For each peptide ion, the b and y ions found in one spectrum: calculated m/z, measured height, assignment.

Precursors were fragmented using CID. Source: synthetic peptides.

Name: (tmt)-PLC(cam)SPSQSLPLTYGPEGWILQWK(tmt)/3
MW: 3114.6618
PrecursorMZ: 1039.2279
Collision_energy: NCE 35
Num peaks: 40
376.276 28 y1+
402.252 3 y4++
440.307 3 b2+
458.795 1 y5++
551.834 2 y6++
562.355 40 y2+
600.338 6 b3+
644.866 4 y8++
687.370 8 b4+
690.414 27 y3+
693.393 31 y9++
721.903 25 y10++
784.422 5 b5+
803.498 54 y4+
853.959 8 y12++
871.455 7 b6+
910.501 4 y13++
916.582 30 y5+
959.027 59 y14++
999.513 18 b7+
1015.569 6 y15++
1059.085 5 y16++
1086.545 10 b8+
1102.661 16 y6+
1159.682 17 y7+
1166.631 2 y18++
1199.629 100 b9+
1215.157 17 y19++
1258.673 3 y20++
1288.725 3 y8+
1296.682 3 b10+
1385.778 16 y9+
1395.230 2 y22++
1409.766 15 b11+
1442.799 25 y10+
1510.814 8 b12+
1605.863 6 y11+
1673.877 12 b13+
1730.898 4 b14+
1917.047 3 y14+

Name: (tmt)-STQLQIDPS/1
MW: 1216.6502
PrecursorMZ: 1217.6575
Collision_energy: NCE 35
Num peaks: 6
546.308 4 b3+
659.393 6 b4+
787.451 20 b5+
900.535 16 b6+
901.463 1 y8+
1015.562 100 b7+

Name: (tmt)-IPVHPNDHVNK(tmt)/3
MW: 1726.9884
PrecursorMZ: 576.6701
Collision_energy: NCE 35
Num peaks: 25
338.721 4 b4++
343.254 29 b1+
363.727 21 y4++
376.276 11 y1+
387.247 1 b5++
421.240 6 y5++
444.269 9 b6++
478.262 3 y6++
490.319 65 y2+
501.782 49 b7++
526.788 100 y7++
539.375 17 b3+
570.312 36 b8++
589.387 30 y3+
595.317 5 y8++
619.846 24 b9++
644.852 1 y9++
676.434 87 b4+
693.378 63 y10++
726.446 32 y4+
841.473 7 y5+
887.530 3 b6+
955.516 2 y6+
1002.557 8 b7+
1052.569 7 y7+

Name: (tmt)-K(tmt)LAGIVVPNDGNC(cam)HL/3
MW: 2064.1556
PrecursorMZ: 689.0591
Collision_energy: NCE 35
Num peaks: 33
269.161 10 y2+
294.218 4 b1++
350.760 5 b2++
386.278 9 b3++
414.789 22 b4++
429.191 6 y3+
463.693 14 y8++
471.331 46 b5++
513.227 3 y9++
520.865 98 b6++
543.234 4 y4+
570.399 100 b7++
587.428 8 b1+
600.256 52 y5+
647.814 6 y12++
675.947 9 b9++
700.512 2 b2+
715.283 5 y6+
733.461 62 b10++
761.971 8 b11++
771.549 4 b3+
818.993 26 b12++
828.571 5 b4+
829.326 5 y7+
899.008 42 b13++
926.378 64 y8+
941.655 9 b5+
967.538 1 b14++
1025.447 12 y9+
1040.723 13 b6+
1124.515 6 y10+
1139.792 36 b7+
1294.621 2 y12+

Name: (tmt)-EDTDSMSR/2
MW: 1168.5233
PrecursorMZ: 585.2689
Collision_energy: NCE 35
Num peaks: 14
175.119 3 y1+
262.151 1 y2+
359.213 5 b1+
393.191 1 y3+
474.240 40 b2+
480.223 92 y4+
575.287 5 b3+
595.250 1 y5+
690.314 100 b4+
696.298 34 y6+
777.346 12 b5+
811.325 7 y7+
908.387 9 b6+
995.419 9 b7+

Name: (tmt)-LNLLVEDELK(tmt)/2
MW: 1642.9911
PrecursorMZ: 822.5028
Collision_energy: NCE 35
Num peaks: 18
343.254 18 b1+
376.276 33 y1+
457.297 39 b2+
489.360 40 y2+
570.381 54 b3+
618.402 100 y3+
683.465 78 b4+
733.429 41 y4+
782.534 54 b5+
862.472 53 y5+
911.576 32 b6+
961.540 67 y6+
1026.603 93 b7+
1074.624 47 y7+
1155.646 33 b8+
1187.708 19 y8+
1268.730 19 b9+
1301.751 36 y9+

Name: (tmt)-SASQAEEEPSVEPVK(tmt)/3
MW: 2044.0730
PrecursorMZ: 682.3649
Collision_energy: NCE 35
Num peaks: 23
238.176 1 y2++
286.702 8 y3++
351.223 2 y4++
376.276 10 y1+
388.239 2 b2+
400.758 1 y5++
475.271 4 b3+
492.800 41 y7++
557.321 5 y8++
572.397 100 y3+
603.330 6 b4+
621.843 1 y9++
674.367 4 b5+
701.440 53 y4+
800.508 5 y5+
803.410 12 b6+
887.540 2 y6+
932.452 13 b7+
984.593 15 y7+
1061.495 74 b8+
1245.580 1 b10+
1344.648 3 b11+
1473.691 3 b12+

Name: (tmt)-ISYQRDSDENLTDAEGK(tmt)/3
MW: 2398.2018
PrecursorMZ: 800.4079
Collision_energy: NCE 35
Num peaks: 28
343.254 7 b1+
376.276 6 y1+
433.297 40 y2+
562.340 26 y3+
633.377 100 y4+
721.408 7 b4+
748.404 29 y5+
775.886 19 b11++
849.452 28 y6+
877.509 1 b5+
883.923 84 b13++
903.937 1 y14++
919.442 10 b14++
962.536 7 y7+
983.963 18 b15++
985.469 7 y15++
992.536 3 b6+
1012.474 3 b16++
1028.985 16 y16++
1076.578 13 y8+
1194.595 4 b8+
1205.621 29 y9+
1323.638 1 b9+
1407.680 9 y11+
1437.681 1 b10+
1522.707 1 y12+
1550.765 1 b11+
1766.839 1 b13+

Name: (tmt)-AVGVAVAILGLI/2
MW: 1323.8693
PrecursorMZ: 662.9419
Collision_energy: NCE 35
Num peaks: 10
415.292 37 y4+
457.297 25 b3+
528.376 100 y5+
599.413 62 y6+
627.403 50 b5+
726.471 12 b6+
797.508 25 b7+
910.592 37 b8+
1023.676 25 b9+
1080.698 12 b10+

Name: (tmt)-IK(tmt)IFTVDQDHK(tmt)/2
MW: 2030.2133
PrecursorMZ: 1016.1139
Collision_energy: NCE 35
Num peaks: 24
343.254 2 b1+
376.276 13 y1+
513.335 86 y2+
628.362 3 y3+
638.407 1 b7++
700.512 14 b2+
756.420 25 y4+
759.950 4 b9++
813.596 11 b3+
828.480 3 b10++
844.990 11 y10++
871.447 9 y5+
960.665 11 b4+
970.516 4 y6+
1061.712 6 b5+
1071.563 8 y7+
1160.781 11 b6+
1218.632 12 y8+
1275.808 64 b7+
1331.716 8 y9+
1403.866 5 b8+
1518.893 100 b9+
1655.952 8 b10+
1688.974 5 y10+

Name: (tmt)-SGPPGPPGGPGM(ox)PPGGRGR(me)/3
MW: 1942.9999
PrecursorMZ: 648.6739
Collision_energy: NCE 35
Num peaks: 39
230.143 14 y4++
246.156 3 y2+
258.654 3 y5++
307.180 8 y6++
317.202 20 b1+
355.706 74 y7++
374.224 30 b2+
429.224 9 y8++
457.735 3 y9++
459.279 2 y4+
471.276 11 b3+
506.261 8 y10++
516.300 19 y5+
534.772 3 y11++
563.283 2 y12++
568.329 4 b4+
611.809 7 y13++
613.353 18 y6+
625.351 100 b5+
660.336 9 y14++
688.846 5 y15++
710.406 52 y7+
722.403 11 b6+
737.373 14 y16++
785.899 28 y17++
814.410 33 y18++
819.456 2 b7+
849.933 7 b17++
857.441 17 y8+
876.478 37 b8+
878.444 9 b18++
914.463 1 y9+
933.499 64 b9+
1011.515 2 y10+
1068.537 1 y11+
1087.573 11 b11+
1125.558 1 y12+
1222.611 2 y13+
1234.609 17 b12+

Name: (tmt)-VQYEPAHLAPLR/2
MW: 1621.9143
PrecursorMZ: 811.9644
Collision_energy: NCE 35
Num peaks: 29
288.203 3 y2+
329.239 26 b1+
353.722 3 y6++
385.256 11 y3+
389.240 3 y7++
456.293 14 y4+
457.297 31 b2+
527.780 37 b7++
569.377 14 y5+
583.819 14 y10++
584.322 26 b8++
619.840 9 b9++
620.361 23 b3+
647.849 9 y11++
668.367 6 b10++
706.436 14 y6+
724.909 9 b11++
749.403 89 b4+
777.473 14 y7+
846.456 14 b5+
874.526 100 y8+
917.493 26 b6+
1003.568 20 y9+
1054.552 17 b7+
1166.632 49 y10+
1167.636 37 b8+
1238.673 23 b9+
1294.690 26 y11+
1448.810 11 b11+

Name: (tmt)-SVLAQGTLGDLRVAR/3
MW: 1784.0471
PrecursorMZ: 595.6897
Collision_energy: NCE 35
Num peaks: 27
175.119 3 y1+
246.156 2 y2+
307.708 100 y5++
317.202 3 b1+
345.224 6 y3+
365.222 3 y6++
393.733 4 y7++
416.271 6 b2+
450.275 3 y8++
501.326 4 y4+
529.355 24 b3+
600.392 9 b4+
614.410 5 y5+
628.857 4 y12++
685.399 7 y13++
720.922 8 b12++
728.450 9 b5+
729.437 4 y6+
734.933 10 y14++
770.456 10 b13++
785.472 5 b6+
786.458 5 y7+
805.975 29 b14++
886.520 6 b7+
999.604 2 b8+
1057.611 1 y10+
1171.652 30 b10+

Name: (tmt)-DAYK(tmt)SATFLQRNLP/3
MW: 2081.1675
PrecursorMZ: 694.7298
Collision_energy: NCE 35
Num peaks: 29
343.198 3 y3+
345.197 23 b1+
416.234 11 b2+
468.781 21 b4++
499.299 10 y4+
512.297 25 b5++
547.816 37 b6++
573.817 1 y10++
579.298 13 b3+
598.340 46 b7++
627.357 15 y5+
671.874 37 b8++
728.416 30 b9++
740.441 18 y6+
752.446 15 y11++
792.445 58 b10++
833.978 25 y12++
869.496 100 y13++
870.496 21 b11++
887.510 25 y7+
927.517 11 b12++
936.555 3 b4+
988.557 27 y8+
1059.595 11 y9+
1094.625 1 b6+
1146.627 20 y10+
1195.672 1 b7+
1342.741 1 b8+
1583.883 1 b10+